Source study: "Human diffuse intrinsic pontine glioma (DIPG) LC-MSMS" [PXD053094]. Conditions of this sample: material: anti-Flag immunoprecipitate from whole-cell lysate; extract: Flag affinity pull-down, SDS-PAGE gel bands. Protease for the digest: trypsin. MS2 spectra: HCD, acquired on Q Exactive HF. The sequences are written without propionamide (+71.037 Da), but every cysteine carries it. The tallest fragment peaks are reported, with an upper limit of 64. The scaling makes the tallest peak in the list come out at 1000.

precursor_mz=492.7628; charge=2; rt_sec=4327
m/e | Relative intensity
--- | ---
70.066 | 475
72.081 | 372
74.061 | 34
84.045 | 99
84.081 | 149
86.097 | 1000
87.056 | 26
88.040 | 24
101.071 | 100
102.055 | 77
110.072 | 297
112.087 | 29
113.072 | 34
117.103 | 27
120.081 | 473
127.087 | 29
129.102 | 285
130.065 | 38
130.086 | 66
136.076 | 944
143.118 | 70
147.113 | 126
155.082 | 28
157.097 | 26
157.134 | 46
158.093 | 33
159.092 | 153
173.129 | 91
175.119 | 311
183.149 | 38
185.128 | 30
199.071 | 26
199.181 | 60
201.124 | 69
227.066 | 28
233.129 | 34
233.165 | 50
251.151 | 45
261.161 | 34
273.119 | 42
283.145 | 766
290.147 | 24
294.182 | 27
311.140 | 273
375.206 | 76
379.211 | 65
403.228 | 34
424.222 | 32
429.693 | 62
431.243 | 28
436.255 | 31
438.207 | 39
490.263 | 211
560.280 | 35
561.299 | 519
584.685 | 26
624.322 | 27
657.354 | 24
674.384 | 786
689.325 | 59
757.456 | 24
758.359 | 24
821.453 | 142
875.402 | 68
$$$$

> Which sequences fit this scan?
YFLASLDR (prob. 0.99)

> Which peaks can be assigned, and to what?
* 86.097 = imm. L/I
* 88.040 = imm. D
* 112.087 = imm. R-NH3
* 120.081 = imm. F
* 136.076 = imm. Y
* 157.134 = int. LA-CO
* 158.093 = y1-NH3
* 173.129 = int. SL-CO
* 175.119 = y1
* 185.128 = int. LA
* 201.124 = int. SL
* 233.165 = int. FL-CO
* 261.161 = int. FL
* 273.119 = y2-NH3
* 283.145 = a2
* 290.147 = y2
* 311.140 = b2
* 403.228 = y3
* 424.222 = b3
* 490.263 = y4
* 561.299 = y5
* 657.354 = y6-NH3
* 674.384 = y6
* 821.453 = y7

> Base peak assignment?
m/z 86.097 is labelled imm. L/I, which refers to the immonium ion of leucine or isoleucine.

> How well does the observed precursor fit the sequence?
The calculated m/z comes out at 492.7611, for an error of +3.5 ppm.

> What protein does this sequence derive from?
RNA polymerase-associated protein CTR9 homolog (CTR9, Q6PD62), residues 473 to 480.

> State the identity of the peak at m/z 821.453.
What appears at m/z 821.453 is y7, namely the last 7 residues (FLASLDR), charge 1+.